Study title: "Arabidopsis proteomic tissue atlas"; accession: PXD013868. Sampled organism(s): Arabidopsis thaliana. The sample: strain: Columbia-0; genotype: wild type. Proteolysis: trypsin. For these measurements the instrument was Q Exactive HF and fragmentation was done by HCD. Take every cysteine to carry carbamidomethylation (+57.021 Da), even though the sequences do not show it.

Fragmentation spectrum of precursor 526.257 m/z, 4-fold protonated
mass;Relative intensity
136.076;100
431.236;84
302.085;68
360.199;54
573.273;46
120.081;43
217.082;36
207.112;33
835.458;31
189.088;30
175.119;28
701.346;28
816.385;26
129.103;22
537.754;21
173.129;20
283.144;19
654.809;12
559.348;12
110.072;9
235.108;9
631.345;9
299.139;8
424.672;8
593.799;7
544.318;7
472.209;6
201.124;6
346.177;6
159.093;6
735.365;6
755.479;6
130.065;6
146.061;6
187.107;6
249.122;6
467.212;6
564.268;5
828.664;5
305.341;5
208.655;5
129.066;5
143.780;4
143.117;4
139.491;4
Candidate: EM[Oxidation]EHPAHILAYYSLAGQR 0.99
Modified residues: oxidation on M2
Matched intensity: 56%
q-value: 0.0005
Taxon: Arabidopsis thaliana
Order taken from the database: E1-H7, G16-Q17
Annotated peaks: 110.072 (imm H); 129.066 (internal AG); 136.076 (imm Y); 173.129 (internal SL-CO); 175.119 (y1); 201.124 (internal SL); 207.112 (internal AY-CO); 235.108 (internal AY); 360.199 (y3); 424.672 (b7++); 431.236 (y4); 472.209 (b8-H2O++); 537.754 (b9++); 544.318 (y5); 564.268 (b10-H2O++); 573.273 (b10++); 631.345 (y6); 654.809 (b11++); 701.346 (precursor+++)